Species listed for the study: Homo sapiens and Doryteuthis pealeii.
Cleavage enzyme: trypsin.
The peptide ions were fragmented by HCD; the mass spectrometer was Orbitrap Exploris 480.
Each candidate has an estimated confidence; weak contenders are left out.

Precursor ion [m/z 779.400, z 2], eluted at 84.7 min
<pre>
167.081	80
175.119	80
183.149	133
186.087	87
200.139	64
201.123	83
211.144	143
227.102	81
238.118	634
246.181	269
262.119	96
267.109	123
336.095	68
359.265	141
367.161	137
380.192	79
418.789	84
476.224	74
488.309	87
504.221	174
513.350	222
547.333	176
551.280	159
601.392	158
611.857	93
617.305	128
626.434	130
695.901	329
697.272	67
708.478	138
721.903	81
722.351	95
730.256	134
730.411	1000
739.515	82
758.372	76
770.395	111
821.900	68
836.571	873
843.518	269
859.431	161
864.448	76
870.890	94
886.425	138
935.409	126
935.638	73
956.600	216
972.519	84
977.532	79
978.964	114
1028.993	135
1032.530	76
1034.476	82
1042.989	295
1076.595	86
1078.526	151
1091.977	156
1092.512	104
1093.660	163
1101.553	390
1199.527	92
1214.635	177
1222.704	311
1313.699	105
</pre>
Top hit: S(ph)PAEHLLEIELVK (0.99)
Molecular formula: C67H113N16O24P
Explained intensity: 56%
Backbone bonds with an ion: 9 of 12
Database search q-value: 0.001
From protein: Discs large (Dlg, A0A8E6P5C4)
Residues: 281-293
Precursor neutral mass: 1556.785 Da
Residues the ladder does not order: P2-A3, L7-E8, V12-K13
Fragment ions: 167.08: b2-H3PO4 | 238.12: b3-H3PO4 | 246.18: y2 | 267.11: EH internal | 336.10: b3 | 359.27: y3 | 367.16: b4-H3PO4 | 380.19: EHL internal | 488.31: y4 | 504.22: b5-H3PO4 | 547.33: y9++ | 551.28: b10-H3PO4++ | 601.39: y5 | 611.86: y10++ | 617.31: b6-H3PO4 | 695.90: y12++ | 697.27: b6-H2O | 730.41: p-H3PO4++ | 770.40: p-H2O++ | 843.52: y7 | 859.43: b8-H3PO4 | 956.60: y8 | 972.52: b9-H3PO4 | 1093.66: y9 | 1101.55: b10-H3PO4 | 1199.53: b10 | 1214.64: b11-H3PO4 | 1222.70: y10 | 1313.70: b12-H3PO4